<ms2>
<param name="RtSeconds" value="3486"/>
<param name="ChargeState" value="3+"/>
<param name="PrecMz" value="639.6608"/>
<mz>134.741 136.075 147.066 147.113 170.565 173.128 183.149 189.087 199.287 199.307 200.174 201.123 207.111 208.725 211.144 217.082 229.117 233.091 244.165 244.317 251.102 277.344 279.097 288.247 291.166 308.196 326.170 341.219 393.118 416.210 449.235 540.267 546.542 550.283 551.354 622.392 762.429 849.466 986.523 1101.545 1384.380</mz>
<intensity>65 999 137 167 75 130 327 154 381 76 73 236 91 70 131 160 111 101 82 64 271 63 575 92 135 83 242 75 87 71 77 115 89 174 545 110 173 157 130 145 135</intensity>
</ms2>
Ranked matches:
  YDLPLDVDHSLVTSAGSK	good
PTMs: none | Calculated monoisotopic mass: 1915.9527 Da | Mass error: +4.1 ppm | Matched intensity: 62% | Neutral mass: 1915.961 Da | Order not shown by the fragments: Y1-D2, L3-V7, L11-V12, S14-A15, G16-S17
Peak annotations:
147.113,y1
291.166,y3
449.235,y5
550.283,y6
762.429,y8
849.466,y9
986.523,y10
1101.545,y11
279.097,b2
251.102,a2
173.128,SL-CO internal
183.149,LP-CO internal
189.087,TS internal
201.123,SL internal
211.144,LP internal
229.117,DL internal
326.170,DLP internal
540.267,PLDVD internal
136.075,imm(Y)

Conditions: Taxonomy: Schistosoma mansoni. Reanalysis of shotgun proteomics data from dissected esophageal fragments of adult Schistosoma mansoni worms, aimed at characterising esophageal gland proteins (such as MEG proteins) as potential vaccine antigens. The original design compared esophageal fragments with the posterior male body as a reference proteome. Conditions of this sample: material: esophageal fragment of adult worm; time: adult, 45 days after mouse infection. Enzyme: trypsin. Note that the instrument was Q Exactive HF.